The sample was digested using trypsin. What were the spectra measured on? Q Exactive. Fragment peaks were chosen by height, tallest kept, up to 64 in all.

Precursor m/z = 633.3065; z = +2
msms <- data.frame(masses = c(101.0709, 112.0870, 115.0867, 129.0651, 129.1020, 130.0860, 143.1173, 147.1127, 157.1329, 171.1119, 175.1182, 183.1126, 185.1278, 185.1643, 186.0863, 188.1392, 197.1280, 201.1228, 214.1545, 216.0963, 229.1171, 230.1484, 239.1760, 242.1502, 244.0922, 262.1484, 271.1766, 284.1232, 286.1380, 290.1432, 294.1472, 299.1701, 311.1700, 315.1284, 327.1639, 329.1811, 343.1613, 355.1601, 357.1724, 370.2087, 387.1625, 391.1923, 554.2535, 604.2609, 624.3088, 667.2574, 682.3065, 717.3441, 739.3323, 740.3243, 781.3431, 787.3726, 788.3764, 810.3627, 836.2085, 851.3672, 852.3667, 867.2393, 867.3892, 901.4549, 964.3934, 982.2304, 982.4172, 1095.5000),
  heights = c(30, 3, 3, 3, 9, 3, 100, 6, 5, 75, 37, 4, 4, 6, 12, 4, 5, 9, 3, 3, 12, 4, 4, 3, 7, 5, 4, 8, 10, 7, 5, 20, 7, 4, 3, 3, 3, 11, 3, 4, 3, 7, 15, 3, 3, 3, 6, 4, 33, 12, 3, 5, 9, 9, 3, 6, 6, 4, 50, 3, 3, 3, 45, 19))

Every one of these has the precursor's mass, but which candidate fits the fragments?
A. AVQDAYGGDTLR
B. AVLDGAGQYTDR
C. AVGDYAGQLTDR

The answer is B, AVLDGAGQYTDR. The counts of b and y ions that match are 5 for A, 11 for B and 6 for C.

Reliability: secure, 99%
Annotation:
| m/z | ion |
|---|---|
| 143.1173 | a2 |
| 171.1119 | b2 |
| 867.3892 | y8 |
| 982.4172 | y9 |
| 175.1182 | y1 |
| 739.3323 | y6 |
| 101.0709 | imm Q |
| 1095.5000 | y10 |
| 554.2535 | y4 |
| 229.1171 | LD internal |
| 186.0863 | GQ internal |
| 286.1380 | LDG internal |
| 201.1228 | LD-CO internal |
| 810.3627 | y7 |
| 244.0922 | DGA internal |
| 290.1432 | y2 |
| 391.1923 | y3 |
| 682.3065 | y5 |
| 357.1724 | LDGA internal |
| 129.0651 | GA internal |
| 112.0870 | imm R-NH3 |